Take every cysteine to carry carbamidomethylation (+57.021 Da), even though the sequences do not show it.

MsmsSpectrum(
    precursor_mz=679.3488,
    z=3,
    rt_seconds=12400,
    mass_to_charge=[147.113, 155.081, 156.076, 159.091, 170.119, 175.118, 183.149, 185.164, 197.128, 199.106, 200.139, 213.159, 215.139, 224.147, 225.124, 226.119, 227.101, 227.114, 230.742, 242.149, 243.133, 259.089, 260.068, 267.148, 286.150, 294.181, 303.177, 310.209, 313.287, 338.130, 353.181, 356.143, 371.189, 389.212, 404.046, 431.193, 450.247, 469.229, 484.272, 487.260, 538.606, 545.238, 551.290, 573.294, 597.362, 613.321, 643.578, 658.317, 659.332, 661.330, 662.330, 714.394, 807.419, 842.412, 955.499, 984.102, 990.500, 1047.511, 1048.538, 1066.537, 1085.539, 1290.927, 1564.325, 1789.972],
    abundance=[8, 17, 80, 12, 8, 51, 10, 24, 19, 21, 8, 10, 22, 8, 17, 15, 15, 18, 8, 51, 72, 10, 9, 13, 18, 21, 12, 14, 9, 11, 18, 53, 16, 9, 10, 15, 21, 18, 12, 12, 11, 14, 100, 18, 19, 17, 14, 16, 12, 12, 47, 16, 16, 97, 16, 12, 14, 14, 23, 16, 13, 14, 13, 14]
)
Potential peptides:
  LELQLEPEELYQTFQR, 0.98
Elemental formula: C92H142N22O30; Calculated mass: 2035.0262 Da; Precursor error: -0.8 ppm; Intensity explained: 54%; Bonds covered: 9 of 15; Protein match: Elongation factor 2 (EEF2, P13639); Order taken from the database: L1-E2, L3-Q4, E6-E9, Y11-Q12
Assignments: 175.118 -> y1; 199.106 -> int. EP-CO; 215.139 -> a2; 225.124 -> b2-H2O; 227.101 -> int. EP; 242.149 -> int. LQ; 243.133 -> b2; 267.148 -> y4-H2O++; 286.150 -> y2-NH3; 303.177 -> y2; 353.181 -> int. ELQ-H2O; 356.143 -> int. EPE; 371.189 -> int. ELQ; 450.247 -> y3; 469.229 -> int. LEPE; 484.272 -> b4; 551.290 -> y4; 597.362 -> b5; 661.330 -> y5-H2O; 662.330 -> y5-NH3; 842.412 -> y6; 955.499 -> y7; 1066.537 -> y8-H2O

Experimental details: The sample derives from Homo sapiens. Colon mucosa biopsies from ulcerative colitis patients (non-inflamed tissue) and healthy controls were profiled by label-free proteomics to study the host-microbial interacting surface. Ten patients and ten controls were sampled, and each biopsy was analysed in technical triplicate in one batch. Experimental condition: material: colon mucosa biopsy (sigmoid); clinical group: ulcerative colitis (non-inflamed tissue); method: nanoLC C18, Q Exactive Plus, positive DDA, label-free. Fragmentation: HCD.